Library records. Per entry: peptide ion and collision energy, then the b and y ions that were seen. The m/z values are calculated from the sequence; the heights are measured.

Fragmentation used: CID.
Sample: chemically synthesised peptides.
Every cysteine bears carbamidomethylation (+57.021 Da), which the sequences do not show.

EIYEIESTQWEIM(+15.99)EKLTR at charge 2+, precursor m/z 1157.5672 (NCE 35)
MZ=389.25 | intensity=16.7 | ann=y3
MZ=406.20 | intensity=8.3 | ann=b3
MZ=517.35 | intensity=66.7 | ann=y4
MZ=535.24 | intensity=33.3 | ann=b4
MZ=646.39 | intensity=25.0 | ann=y5
MZ=648.32 | intensity=25.0 | ann=b5
MZ=769.39 | intensity=16.7 | ann=y12++
MZ=777.37 | intensity=25.0 | ann=b6
MZ=793.42 | intensity=41.7 | ann=y6
MZ=833.91 | intensity=25.0 | ann=y13++
MZ=864.40 | intensity=8.3 | ann=b7
MZ=890.45 | intensity=41.7 | ann=y14++
MZ=906.51 | intensity=41.7 | ann=y7
MZ=954.97 | intensity=25.0 | ann=y15++
MZ=1035.55 | intensity=58.3 | ann=y8
MZ=1036.50 | intensity=100.0 | ann=y16++
MZ=1093.50 | intensity=50.0 | ann=b9
MZ=1221.63 | intensity=91.7 | ann=y9
MZ=1279.58 | intensity=16.7 | ann=b10
MZ=1349.69 | intensity=50.0 | ann=y10
MZ=1408.63 | intensity=16.7 | ann=b11
MZ=1450.74 | intensity=41.7 | ann=y11
MZ=1521.71 | intensity=16.7 | ann=b12
MZ=1537.77 | intensity=91.7 | ann=y12
MZ=1666.81 | intensity=66.7 | ann=y13
MZ=1668.75 | intensity=16.7 | ann=b13
MZ=1779.89 | intensity=16.7 | ann=y14

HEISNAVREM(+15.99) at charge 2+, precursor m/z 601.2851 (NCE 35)
MZ=267.11 | intensity=64.0 | ann=b2
MZ=295.10 | intensity=2.0 | ann=y2
MZ=380.19 | intensity=19.0 | ann=b3
MZ=451.20 | intensity=23.0 | ann=y3
MZ=454.24 | intensity=6.0 | ann=b8++
MZ=467.22 | intensity=5.0 | ann=b4
MZ=468.23 | intensity=1.0 | ann=y8++
MZ=518.76 | intensity=19.0 | ann=b9++
MZ=532.76 | intensity=3.0 | ann=y9++
MZ=550.27 | intensity=17.0 | ann=y4
MZ=581.27 | intensity=5.0 | ann=b5
MZ=621.30 | intensity=11.0 | ann=y5
MZ=652.30 | intensity=9.0 | ann=b6
MZ=735.35 | intensity=14.0 | ann=y6
MZ=751.37 | intensity=12.0 | ann=b7
MZ=822.38 | intensity=60.0 | ann=y7
MZ=907.47 | intensity=5.0 | ann=b8
MZ=935.46 | intensity=100.0 | ann=y8
MZ=1036.52 | intensity=2.0 | ann=b9
MZ=1064.50 | intensity=27.0 | ann=y9

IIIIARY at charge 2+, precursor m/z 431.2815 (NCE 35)
MZ=182.08 | intensity=4.0 | ann=y1
MZ=227.18 | intensity=42.0 | ann=b2
MZ=318.20 | intensity=4.0 | ann=y5++
MZ=338.18 | intensity=2.0 | ann=y2
MZ=340.26 | intensity=15.0 | ann=b3
MZ=340.74 | intensity=3.0 | ann=b6++
MZ=374.74 | intensity=1.0 | ann=y6++
MZ=409.22 | intensity=12.0 | ann=y3
MZ=453.34 | intensity=5.0 | ann=b4
MZ=522.30 | intensity=21.0 | ann=y4
MZ=635.39 | intensity=100.0 | ann=y5
MZ=680.48 | intensity=6.0 | ann=b6
MZ=748.47 | intensity=2.0 | ann=y6

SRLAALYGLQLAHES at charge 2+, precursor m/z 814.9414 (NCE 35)
MZ=372.15 | intensity=7.0 | ann=y3
MZ=428.26 | intensity=2.0 | ann=b4
MZ=443.19 | intensity=3.0 | ann=y4
MZ=499.30 | intensity=3.0 | ann=b5
MZ=537.31 | intensity=6.0 | ann=b10++
MZ=556.27 | intensity=3.0 | ann=y5
MZ=593.85 | intensity=2.0 | ann=b11++
MZ=612.38 | intensity=10.0 | ann=b6
MZ=629.37 | intensity=2.0 | ann=b12++
MZ=684.33 | intensity=11.0 | ann=y6
MZ=697.90 | intensity=28.0 | ann=b13++
MZ=762.42 | intensity=100.0 | ann=b14++
MZ=771.43 | intensity=5.0 | ann=y14++
MZ=775.45 | intensity=9.0 | ann=b7
MZ=797.42 | intensity=13.0 | ann=y7
MZ=832.47 | intensity=2.0 | ann=b8
MZ=854.44 | intensity=5.0 | ann=y8
MZ=945.55 | intensity=8.0 | ann=b9
MZ=1017.50 | intensity=5.0 | ann=y9
MZ=1073.61 | intensity=10.0 | ann=b10
MZ=1130.58 | intensity=2.0 | ann=y10
MZ=1186.69 | intensity=13.0 | ann=b11
MZ=1201.62 | intensity=1.0 | ann=y11
MZ=1257.73 | intensity=39.0 | ann=b12
MZ=1385.74 | intensity=1.0 | ann=y13
MZ=1394.79 | intensity=1.0 | ann=b13

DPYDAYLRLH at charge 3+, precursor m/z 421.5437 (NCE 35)
MZ=156.08 | intensity=2.9 | ann=y1
MZ=213.09 | intensity=5.8 | ann=b2
MZ=269.16 | intensity=1.4 | ann=y2
MZ=351.21 | intensity=11.6 | ann=y5++
MZ=376.15 | intensity=5.8 | ann=b3
MZ=386.73 | intensity=14.5 | ann=y6++
MZ=444.24 | intensity=33.3 | ann=y7++
MZ=491.18 | intensity=2.9 | ann=b4
MZ=497.74 | intensity=2.9 | ann=b8++
MZ=525.77 | intensity=100.0 | ann=y8++
MZ=538.35 | intensity=5.8 | ann=y4
MZ=554.28 | intensity=1.4 | ann=b9++
MZ=574.30 | intensity=7.2 | ann=y9++
MZ=701.41 | intensity=1.4 | ann=y5
MZ=772.45 | intensity=1.4 | ann=y6

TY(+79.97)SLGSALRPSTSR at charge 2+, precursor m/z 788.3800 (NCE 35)
MZ=262.15 | intensity=3.0 | ann=y2
MZ=345.08 | intensity=5.0 | ann=b2
MZ=363.20 | intensity=3.0 | ann=y3
MZ=408.74 | intensity=2.0 | ann=y7++
MZ=432.12 | intensity=6.0 | ann=b3
MZ=444.26 | intensity=10.0 | ann=y8++
MZ=450.23 | intensity=2.0 | ann=y4
MZ=487.77 | intensity=14.0 | ann=y9++
MZ=516.28 | intensity=34.0 | ann=y10++
MZ=545.20 | intensity=3.0 | ann=b4
MZ=547.28 | intensity=100.0 | ann=y5
MZ=563.77 | intensity=5.0 | ann=b10++
MZ=572.83 | intensity=16.0 | ann=y11++
MZ=602.22 | intensity=1.0 | ann=b5
MZ=607.28 | intensity=9.0 | ann=b11++
MZ=616.34 | intensity=31.0 | ann=y12++
MZ=689.25 | intensity=9.0 | ann=b6
MZ=701.32 | intensity=1.0 | ann=b13++
MZ=703.38 | intensity=25.0 | ann=y6
MZ=737.86 | intensity=4.0 | ann=y13++
MZ=760.29 | intensity=3.0 | ann=b7
MZ=816.47 | intensity=8.0 | ann=y7
MZ=873.38 | intensity=4.0 | ann=b8
MZ=887.51 | intensity=5.0 | ann=y8
MZ=974.54 | intensity=1.0 | ann=y9
MZ=1029.48 | intensity=83.0 | ann=b9
MZ=1031.56 | intensity=3.0 | ann=y10
MZ=1126.53 | intensity=2.0 | ann=b10
MZ=1144.64 | intensity=2.0 | ann=y11
MZ=1213.56 | intensity=1.0 | ann=b11
MZ=1231.68 | intensity=2.0 | ann=y12

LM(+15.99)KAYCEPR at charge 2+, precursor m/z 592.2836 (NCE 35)
MZ=175.12 | intensity=2.0 | ann=y1
MZ=261.13 | intensity=28.0 | ann=b2
MZ=272.17 | intensity=74.0 | ann=y2
MZ=389.22 | intensity=16.0 | ann=b3
MZ=401.21 | intensity=6.0 | ann=y3
MZ=460.26 | intensity=22.0 | ann=b4
MZ=462.22 | intensity=76.0 | ann=y7++
MZ=505.23 | intensity=3.0 | ann=b8++
MZ=535.74 | intensity=37.0 | ann=y8++
MZ=561.24 | intensity=100.0 | ann=y4
MZ=623.32 | intensity=8.0 | ann=b5
MZ=724.31 | intensity=65.0 | ann=y5
MZ=783.35 | intensity=4.0 | ann=b6
MZ=795.35 | intensity=91.0 | ann=y6
MZ=912.40 | intensity=53.0 | ann=b7
MZ=923.44 | intensity=75.0 | ann=y7
MZ=1009.45 | intensity=2.0 | ann=b8